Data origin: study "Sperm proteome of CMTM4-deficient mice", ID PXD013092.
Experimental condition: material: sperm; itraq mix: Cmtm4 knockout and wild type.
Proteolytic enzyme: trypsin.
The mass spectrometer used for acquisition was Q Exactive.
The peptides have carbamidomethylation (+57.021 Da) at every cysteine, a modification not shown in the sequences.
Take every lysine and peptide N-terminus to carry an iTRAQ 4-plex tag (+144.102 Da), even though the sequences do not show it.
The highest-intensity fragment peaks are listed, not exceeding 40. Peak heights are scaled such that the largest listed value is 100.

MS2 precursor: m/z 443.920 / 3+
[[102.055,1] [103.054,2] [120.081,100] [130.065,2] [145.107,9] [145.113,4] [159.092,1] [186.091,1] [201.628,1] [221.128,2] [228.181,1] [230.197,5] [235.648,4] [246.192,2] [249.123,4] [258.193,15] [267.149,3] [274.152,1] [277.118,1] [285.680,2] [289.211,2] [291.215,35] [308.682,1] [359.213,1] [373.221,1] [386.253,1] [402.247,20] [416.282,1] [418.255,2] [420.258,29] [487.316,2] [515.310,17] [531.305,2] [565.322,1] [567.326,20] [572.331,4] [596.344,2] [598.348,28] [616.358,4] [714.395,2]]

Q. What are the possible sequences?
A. LWATFFEK 0.99

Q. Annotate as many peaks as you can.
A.
immonium F: 120.081
y1: 291.215
y2: 420.258
b4-H2O: 598.348
y2-H2O: 402.247
y3: 567.326
b3: 515.310
b1: 258.193
a1: 230.197
int(TF): 249.123
b4: 616.358
y4: 714.395
a3: 487.316
int(TF-CO): 221.128
y2-H2O 2+: 201.628
immonium E: 102.055
immonium W: 159.092
int(FE): 277.118
a2: 416.282

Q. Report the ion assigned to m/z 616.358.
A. The peak at m/z 616.358 is assigned to b4, which represents the first 4 residues (LWAT), charge 1+.